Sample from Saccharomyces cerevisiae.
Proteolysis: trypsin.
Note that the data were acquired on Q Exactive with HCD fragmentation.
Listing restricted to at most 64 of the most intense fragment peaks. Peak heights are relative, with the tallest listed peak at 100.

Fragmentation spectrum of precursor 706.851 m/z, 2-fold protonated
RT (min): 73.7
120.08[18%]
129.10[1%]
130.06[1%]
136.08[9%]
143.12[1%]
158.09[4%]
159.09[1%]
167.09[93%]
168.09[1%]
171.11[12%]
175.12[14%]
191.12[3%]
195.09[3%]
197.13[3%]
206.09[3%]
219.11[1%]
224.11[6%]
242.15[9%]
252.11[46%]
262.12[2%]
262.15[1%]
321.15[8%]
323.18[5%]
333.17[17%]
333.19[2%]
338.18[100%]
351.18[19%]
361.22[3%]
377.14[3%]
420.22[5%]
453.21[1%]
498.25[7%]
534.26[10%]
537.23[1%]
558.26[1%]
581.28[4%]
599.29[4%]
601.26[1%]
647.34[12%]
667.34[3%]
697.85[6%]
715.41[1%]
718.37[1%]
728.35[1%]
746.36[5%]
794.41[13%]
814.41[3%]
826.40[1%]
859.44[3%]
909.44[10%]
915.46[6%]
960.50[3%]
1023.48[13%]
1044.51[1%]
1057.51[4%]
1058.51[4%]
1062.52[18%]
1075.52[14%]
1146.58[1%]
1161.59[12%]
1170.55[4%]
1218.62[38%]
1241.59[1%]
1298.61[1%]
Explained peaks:
175.12	y1 +R
338.18	y2 +Y
453.21	y3 +D
667.34	y5 +LT
814.41	y6 +F
915.46	y7 +T
1062.52	y8 +F
1161.59	y9 +V
1218.62	y10 +G
252.11	b2 +H[+57.0215]G
351.18	b3 +V
498.25	b4 +F
599.29	b5 +T
746.36	b6 +F
859.44	b7 +L
1075.52	b9 +TD
158.09	y1-NH3
321.15	y2-NH3
537.23	y4-NH3
1044.51	y8-H2O
333.17	b3-H2O
581.28	b5-H2O
728.35	b6-H2O
1057.51	b9-H2O
167.09	a1
224.11	a2
323.18	a3
718.37	a6
697.85	p-H2O²⁺
120.08	Imm-F
136.08	Imm-Y
1058.51	b9-H2O iso1
Ranking:
* H[+57.0215]GVFTFLTDYR [80%]
* [+57.0215]-HGVFTFLTDYR [10%]
Protein match: Dolichyl-diphosphooligosaccharide--protein glycosyltransferase subunit WBP1 (WBP1, P33767)